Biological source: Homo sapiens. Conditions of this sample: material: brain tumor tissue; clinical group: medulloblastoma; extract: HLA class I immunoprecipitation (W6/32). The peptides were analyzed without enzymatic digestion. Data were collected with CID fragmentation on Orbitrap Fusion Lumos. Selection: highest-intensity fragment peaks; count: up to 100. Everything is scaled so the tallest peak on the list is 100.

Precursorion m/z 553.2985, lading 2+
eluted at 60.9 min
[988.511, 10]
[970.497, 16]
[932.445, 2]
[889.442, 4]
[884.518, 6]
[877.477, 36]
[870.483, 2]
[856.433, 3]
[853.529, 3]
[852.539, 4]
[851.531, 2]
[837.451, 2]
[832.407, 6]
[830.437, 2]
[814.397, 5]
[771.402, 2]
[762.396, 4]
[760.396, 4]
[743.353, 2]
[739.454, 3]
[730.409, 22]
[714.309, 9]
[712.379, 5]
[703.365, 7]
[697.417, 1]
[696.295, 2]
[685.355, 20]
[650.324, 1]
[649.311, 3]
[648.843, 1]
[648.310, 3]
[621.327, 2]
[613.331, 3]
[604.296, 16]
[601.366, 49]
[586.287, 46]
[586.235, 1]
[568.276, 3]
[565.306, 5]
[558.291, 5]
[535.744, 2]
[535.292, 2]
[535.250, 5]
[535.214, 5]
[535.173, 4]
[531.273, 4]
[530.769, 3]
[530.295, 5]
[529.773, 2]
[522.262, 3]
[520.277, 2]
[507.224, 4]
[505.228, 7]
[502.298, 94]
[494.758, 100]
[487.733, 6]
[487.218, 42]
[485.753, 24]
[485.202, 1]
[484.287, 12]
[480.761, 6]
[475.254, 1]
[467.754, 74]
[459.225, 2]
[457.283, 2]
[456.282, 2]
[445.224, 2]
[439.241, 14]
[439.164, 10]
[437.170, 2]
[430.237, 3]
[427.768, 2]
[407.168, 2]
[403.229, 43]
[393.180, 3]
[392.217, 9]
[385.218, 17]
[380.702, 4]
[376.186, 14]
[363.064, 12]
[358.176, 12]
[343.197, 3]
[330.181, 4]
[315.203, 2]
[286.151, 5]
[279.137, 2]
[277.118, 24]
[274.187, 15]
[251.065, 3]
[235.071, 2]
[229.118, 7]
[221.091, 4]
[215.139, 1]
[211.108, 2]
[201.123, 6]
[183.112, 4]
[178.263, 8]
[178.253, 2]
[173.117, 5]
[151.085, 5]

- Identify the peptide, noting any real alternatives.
  EVFEVVERV
Match probability: 99%

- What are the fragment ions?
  {"274.187": "y2", "403.229": "y3", "502.298": "y4", "601.366": "y5", "730.409": "y6", "877.477": "y7", "439.241": "y7^2", "229.118": "b2", "376.186": "b3", "505.228": "b4", "604.296": "b5", "703.365": "b6", "832.407": "b7", "988.511": "b8", "494.758": "b8^2", "385.218": "y3-H2O", "484.287": "y4-H2O", "430.237": "y7-H2O^2", "211.108": "b2-H2O", "358.176": "b3-H2O", "487.218": "b4-H2O", "586.287": "b5-H2O", "685.355": "b6-H2O", "814.397": "b7-H2O", "970.497": "b8-H2O", "485.753": "b8-H2O^2", "201.123": "a2", "277.118": "internal FE", "286.151": "internal ER", "475.254": "internal VFEV"}

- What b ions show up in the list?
  b2, b3, b4, b5, b6, b7 and b8.

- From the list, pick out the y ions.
  y2, y3, y4, y5, y6 and y7.